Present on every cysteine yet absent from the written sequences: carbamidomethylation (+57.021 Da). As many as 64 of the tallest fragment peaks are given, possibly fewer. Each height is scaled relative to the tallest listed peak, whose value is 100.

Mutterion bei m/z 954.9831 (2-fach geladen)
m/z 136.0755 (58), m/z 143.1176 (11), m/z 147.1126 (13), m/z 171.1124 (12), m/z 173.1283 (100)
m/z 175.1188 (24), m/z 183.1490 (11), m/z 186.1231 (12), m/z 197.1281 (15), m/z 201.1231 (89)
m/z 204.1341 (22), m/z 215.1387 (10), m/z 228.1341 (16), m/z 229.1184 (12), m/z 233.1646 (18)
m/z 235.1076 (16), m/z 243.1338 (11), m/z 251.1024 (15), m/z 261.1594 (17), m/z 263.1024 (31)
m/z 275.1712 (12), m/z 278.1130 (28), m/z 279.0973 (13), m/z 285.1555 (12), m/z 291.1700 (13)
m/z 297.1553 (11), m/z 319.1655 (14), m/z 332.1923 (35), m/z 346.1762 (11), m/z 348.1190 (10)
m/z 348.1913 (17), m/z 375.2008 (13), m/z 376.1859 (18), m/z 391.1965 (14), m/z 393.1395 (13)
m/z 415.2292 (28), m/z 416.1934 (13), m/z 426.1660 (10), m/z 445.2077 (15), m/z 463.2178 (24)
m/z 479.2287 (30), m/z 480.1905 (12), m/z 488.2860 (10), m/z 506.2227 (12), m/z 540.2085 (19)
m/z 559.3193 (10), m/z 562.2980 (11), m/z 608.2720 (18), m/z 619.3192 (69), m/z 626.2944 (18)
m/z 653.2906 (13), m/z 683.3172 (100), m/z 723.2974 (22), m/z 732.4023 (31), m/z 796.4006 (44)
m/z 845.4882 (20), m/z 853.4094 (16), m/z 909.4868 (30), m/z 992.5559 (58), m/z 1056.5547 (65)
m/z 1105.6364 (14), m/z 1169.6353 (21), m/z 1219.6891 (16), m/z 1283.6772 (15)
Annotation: 147.1126 -> y1 +K | 204.1341 -> y2 +G | 275.1712 -> y3 +A | 332.1923 -> y4 +G | 479.2287 -> y5 +M[Oxidation] | 683.3172 -> y7 +GF | 796.4006 -> y8 +I | 909.4868 -> y9 +L | 1056.5547 -> y10 +F | 1169.6353 -> y11 +I | 201.1231 -> b2 +SL | 348.1913 -> b3 +F | 463.2178 -> b4 +D | 853.4094 -> b7 +YNI | 1283.6772 -> b11 | 186.1231 -> y2-H2O | 415.2292 -> y5-CH4SO | 562.2980 -> y6-CH4SO | 619.3192 -> y7-CH4SO | 732.4023 -> y8-CH4SO | 845.4882 -> y9-CH4SO | 992.5559 -> y10-CH4SO | 1105.6364 -> y11-CH4SO | 1219.6891 -> y12-CH4SO | 445.2077 -> b4-H2O | 608.2720 -> b5-H2O | 723.2974 -> b6-NH3 | 173.1283 -> a2 | 143.1176 -> int. IG-CO | 171.1124 -> int. IG | 228.1341 -> int. NI | 233.1646 -> int. LF-CO | 235.1076 -> int. FD-CO | 251.1024 -> int. DY-CO | 261.1594 -> int. LF | 263.1024 -> int. FD | 278.1130 -> int. YN | 279.0973 -> int. DY | 375.2008 -> int. NIF | 376.1859 -> int. LFD | 391.1965 -> int. YNI | 393.1395 -> int. DYN | 426.1660 -> int. FDY | 488.2860 -> int. NIFL | 506.2227 -> int. DYNI | 540.2085 -> int. FDYN | 136.0755 -> imm. Y
Ranking:
  SLFDYNIFLIGFM[Oxidation]GAGK (very strong)
Mods: oxidation on M13; Chemical formula: C91H133N19O24S; Monoisotopic mass: 1907.9492 Da; Share of listed intensity explained: 86%; Bond coverage: 14 of 16; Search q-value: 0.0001; Source protein: Shikimate kinase (aroK, C7GF23); Position in protein: 87-103; Measured neutral mass: 1907.952 Da

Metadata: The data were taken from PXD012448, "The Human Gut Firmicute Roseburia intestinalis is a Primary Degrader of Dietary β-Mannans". Taxon: Roseburia intestinalis L1-82. Recorded for this sample: strain: L1-82; genome: PRJNA30005; medium: YCFA with 0.5% glucose; time: mid-exponential phase. Enzymatic digestion was performed using trypsin. Instrument: Q Exactive (fragmentation by HCD).